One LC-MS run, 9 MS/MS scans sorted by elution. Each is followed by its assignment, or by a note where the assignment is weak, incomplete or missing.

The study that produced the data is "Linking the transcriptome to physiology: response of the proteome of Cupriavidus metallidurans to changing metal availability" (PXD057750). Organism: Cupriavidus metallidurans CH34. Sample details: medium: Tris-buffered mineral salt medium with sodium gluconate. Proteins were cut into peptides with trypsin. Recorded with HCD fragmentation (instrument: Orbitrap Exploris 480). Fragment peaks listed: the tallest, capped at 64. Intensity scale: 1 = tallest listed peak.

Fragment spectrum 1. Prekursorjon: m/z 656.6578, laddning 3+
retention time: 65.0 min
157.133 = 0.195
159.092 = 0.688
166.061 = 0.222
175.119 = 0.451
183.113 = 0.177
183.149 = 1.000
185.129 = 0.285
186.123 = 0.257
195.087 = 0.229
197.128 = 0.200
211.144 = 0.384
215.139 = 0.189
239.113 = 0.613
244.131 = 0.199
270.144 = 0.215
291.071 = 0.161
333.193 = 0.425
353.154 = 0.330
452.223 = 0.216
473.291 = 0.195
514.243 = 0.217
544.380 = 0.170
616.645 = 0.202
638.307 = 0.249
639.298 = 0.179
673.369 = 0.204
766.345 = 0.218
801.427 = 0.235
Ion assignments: none made
Hits: no confident match
Neutral mass: 1966.952 Da

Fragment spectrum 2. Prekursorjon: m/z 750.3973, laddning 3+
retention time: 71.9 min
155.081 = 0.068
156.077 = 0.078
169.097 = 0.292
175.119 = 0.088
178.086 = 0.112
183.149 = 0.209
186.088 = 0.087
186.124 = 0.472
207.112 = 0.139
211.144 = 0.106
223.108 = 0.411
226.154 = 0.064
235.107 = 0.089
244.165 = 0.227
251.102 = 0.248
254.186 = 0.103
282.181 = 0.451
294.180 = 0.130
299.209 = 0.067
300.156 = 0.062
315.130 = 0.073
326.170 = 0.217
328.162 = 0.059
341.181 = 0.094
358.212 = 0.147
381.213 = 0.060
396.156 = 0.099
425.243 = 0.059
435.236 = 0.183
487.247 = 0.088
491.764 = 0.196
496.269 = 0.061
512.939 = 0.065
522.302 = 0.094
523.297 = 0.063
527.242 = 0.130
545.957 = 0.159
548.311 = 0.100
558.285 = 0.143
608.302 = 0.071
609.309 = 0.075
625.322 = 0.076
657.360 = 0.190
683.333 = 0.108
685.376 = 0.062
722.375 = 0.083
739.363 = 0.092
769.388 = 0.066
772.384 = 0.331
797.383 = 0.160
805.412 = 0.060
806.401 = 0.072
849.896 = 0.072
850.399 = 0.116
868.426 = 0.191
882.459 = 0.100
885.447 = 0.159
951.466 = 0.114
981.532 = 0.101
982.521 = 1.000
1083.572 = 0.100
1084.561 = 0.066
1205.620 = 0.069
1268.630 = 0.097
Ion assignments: none made
Hits: unknown
Neutral mass: 2248.170 Da

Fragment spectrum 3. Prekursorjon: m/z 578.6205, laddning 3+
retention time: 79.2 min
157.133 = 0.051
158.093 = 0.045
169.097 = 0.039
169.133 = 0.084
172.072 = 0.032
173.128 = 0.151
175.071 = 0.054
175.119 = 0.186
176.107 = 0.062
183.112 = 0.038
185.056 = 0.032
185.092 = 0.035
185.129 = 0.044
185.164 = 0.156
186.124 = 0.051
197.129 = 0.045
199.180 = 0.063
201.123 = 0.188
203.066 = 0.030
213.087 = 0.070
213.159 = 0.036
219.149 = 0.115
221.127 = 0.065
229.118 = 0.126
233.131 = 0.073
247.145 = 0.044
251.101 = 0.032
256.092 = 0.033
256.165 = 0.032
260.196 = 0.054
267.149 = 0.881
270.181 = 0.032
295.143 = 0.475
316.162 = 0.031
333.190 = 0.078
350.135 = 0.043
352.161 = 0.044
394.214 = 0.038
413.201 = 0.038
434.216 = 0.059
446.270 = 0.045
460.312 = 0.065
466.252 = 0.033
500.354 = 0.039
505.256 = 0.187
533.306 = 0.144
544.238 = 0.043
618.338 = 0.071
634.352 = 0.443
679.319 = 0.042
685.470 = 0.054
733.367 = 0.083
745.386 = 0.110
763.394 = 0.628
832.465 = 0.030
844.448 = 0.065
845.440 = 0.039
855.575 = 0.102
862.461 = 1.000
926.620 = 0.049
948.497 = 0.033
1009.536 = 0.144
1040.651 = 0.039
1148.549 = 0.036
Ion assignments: none made
Hits: no peptide assigned
Neutral mass: 1732.840 Da
Several fragments fit a peptide of similar m/z: FFVETSLGTR, 2+, precursor 578.80. Ions: y1 175.12, b2 295.14, y3 333.19, b3 394.21, y4 446.27, y5 533.31, y6 634.35, y7 763.39, y8 862.46, y9 1009.54

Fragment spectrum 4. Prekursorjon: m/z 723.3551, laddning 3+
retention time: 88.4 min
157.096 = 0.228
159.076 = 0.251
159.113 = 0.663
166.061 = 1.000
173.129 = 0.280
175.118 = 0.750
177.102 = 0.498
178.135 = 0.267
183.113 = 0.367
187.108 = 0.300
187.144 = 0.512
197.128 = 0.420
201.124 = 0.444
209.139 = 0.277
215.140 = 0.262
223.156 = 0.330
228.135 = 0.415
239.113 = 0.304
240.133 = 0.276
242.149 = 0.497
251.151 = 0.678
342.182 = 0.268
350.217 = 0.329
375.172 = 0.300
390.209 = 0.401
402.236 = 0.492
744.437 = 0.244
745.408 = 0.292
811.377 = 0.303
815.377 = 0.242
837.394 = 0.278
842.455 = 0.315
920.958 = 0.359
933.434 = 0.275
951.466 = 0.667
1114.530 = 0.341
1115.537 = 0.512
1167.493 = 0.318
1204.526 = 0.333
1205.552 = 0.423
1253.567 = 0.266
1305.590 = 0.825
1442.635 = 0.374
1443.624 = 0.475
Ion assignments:
- y1 +R, 175.12
- y3 +NT, 390.21
- y6 +YFD, 815.38
- y10, 1204.53
- y11 +T, 1305.59
- y12 +H, 1442.64
- b2 +VS, 187.11
- y17-NH3++, 933.43
- a2, 159.11
- int. VGA, 228.14
Hits: {"VSVGAVNVHTGNFAYFDNTR": "highly likely, 90%"}
Mods: none
Chemical formula: C96H142N28O30
Monoisotopic mass: 2167.0447 Da
Neutral mass: 2167.043 Da
Stretches of unproven order: V1-S2, V3-V8, G11-A14, Y15-D17, N18-T19

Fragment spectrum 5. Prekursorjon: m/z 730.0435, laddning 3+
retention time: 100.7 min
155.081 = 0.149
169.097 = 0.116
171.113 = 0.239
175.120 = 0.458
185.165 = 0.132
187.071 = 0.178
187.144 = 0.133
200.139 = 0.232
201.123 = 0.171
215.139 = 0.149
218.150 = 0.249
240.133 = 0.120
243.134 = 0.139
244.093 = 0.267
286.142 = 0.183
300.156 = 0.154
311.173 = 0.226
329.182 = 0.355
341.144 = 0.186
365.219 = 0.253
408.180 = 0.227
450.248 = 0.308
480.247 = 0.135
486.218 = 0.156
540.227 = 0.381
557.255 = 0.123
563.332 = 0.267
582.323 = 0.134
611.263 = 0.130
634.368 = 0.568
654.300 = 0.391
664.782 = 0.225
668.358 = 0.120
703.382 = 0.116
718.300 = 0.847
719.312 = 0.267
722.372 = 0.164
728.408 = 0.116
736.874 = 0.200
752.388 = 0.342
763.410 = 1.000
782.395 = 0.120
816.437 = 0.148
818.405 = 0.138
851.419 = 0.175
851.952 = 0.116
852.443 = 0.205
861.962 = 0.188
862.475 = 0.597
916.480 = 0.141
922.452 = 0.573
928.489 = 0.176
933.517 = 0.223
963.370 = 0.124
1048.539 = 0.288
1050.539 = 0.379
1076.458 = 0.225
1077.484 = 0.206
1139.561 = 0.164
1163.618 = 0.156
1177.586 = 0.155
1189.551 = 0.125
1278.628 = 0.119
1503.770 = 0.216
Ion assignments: none made
Hits: unassigned
Neutral mass: 2187.109 Da
Several fragments fit a peptide of similar m/z: M(ox)MRPGEPPTEDAVEALFQR, 3+, precursor 730.68. Ions: y1 175.12, y3 450.25, y4 563.33, y5 634.37, b6 718.30, y6 763.41, y7 862.48, y8 933.52, y9 1048.54, y10 1177.59, y11 1278.63

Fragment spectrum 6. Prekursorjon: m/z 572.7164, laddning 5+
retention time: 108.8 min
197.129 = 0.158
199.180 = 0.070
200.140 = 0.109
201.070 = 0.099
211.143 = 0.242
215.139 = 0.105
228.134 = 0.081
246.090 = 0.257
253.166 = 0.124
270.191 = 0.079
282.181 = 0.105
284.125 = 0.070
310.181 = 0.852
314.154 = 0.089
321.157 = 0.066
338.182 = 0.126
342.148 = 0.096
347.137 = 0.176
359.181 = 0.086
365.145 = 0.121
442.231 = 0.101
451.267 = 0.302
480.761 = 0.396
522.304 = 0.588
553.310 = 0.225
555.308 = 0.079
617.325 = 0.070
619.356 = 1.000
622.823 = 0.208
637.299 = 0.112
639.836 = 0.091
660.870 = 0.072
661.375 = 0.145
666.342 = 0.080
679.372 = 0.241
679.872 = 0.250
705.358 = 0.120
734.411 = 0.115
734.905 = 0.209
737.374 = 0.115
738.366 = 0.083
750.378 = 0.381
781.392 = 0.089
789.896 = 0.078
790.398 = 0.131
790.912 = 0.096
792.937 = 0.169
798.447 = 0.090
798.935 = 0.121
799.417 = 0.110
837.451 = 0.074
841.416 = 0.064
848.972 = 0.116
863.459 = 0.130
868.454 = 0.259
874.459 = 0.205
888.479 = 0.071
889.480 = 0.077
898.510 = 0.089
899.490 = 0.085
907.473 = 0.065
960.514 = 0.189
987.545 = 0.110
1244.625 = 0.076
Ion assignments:
- y11++, 660.87
- y12++ +F, 734.41
- y13++ +Q, 798.45
- y14++ +T, 848.97
- y15++ +V, 898.51
- b2 +LR, 270.19
- b5 +PGE, 553.31
- b8 +ISD, 868.45
- b15++, 798.94
- y15-H2O++, 889.48
- y17-H2O++, 987.55
- b2-NH3, 253.17
- b15-NH3++, 790.40
Hits: {"LRPGEISDPVVTQFGVHLIQVENRR": "highly likely, 90%"}
Mods: none
Chemical formula: C126H207N39O37
Monoisotopic mass: 2858.5515 Da
Neutral mass: 2858.546 Da
Stretches of unproven order: L1-R2, P3-E5, I6-D8, P9-V10, V16-R25

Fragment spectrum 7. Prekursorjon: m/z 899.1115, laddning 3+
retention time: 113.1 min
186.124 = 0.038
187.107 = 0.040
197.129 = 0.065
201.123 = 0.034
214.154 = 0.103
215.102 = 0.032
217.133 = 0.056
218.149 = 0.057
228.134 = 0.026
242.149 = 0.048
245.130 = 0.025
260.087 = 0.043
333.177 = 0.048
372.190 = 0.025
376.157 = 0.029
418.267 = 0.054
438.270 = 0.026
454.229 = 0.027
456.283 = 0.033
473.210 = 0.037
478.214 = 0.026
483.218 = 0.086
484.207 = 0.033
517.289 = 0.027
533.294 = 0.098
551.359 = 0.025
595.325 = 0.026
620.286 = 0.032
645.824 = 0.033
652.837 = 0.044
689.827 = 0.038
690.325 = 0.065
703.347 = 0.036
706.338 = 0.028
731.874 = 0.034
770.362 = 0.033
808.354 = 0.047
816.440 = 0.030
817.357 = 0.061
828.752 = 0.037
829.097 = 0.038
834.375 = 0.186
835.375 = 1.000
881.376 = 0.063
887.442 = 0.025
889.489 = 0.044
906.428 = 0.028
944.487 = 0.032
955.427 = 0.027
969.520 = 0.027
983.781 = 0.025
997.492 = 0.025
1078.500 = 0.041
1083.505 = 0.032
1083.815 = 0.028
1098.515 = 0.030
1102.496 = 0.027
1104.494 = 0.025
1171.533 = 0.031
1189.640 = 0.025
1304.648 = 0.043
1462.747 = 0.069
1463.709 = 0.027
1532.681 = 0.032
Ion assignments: none made
Hits: no reliable match
Neutral mass: 2694.313 Da

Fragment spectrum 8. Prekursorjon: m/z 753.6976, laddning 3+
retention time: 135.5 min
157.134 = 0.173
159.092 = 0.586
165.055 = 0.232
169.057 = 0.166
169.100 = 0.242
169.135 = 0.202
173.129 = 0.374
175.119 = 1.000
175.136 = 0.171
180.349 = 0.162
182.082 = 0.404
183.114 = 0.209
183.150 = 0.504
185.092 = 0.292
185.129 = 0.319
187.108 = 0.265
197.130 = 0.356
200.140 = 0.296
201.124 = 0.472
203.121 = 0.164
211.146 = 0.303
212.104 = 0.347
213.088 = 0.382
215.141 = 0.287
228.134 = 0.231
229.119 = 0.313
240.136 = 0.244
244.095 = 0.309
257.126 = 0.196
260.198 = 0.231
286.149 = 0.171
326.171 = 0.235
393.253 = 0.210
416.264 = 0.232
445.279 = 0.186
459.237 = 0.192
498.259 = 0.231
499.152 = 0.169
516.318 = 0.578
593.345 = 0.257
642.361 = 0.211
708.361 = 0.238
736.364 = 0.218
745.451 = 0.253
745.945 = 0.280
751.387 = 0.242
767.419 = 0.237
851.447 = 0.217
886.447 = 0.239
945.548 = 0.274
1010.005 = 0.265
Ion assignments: none made
Hits: no peptide assigned
Neutral mass: 2258.071 Da

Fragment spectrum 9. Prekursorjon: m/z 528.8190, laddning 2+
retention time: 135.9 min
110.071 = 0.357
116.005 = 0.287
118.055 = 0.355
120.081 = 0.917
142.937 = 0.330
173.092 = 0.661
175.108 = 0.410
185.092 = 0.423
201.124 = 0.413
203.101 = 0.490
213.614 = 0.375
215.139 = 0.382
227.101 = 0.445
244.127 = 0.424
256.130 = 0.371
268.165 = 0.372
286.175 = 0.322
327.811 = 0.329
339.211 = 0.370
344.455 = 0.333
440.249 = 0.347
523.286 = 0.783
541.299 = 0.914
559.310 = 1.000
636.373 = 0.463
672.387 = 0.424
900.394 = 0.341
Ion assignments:
- y6, 672.39
- b2 +AT, 173.09
- b3 +L, 286.18
- b3-H2O, 268.17
Hits: {"ATLVQGVRGR": "more likely than not, 65%", "something else": "less likely, 35%"}
Neutral mass: 1055.623 Da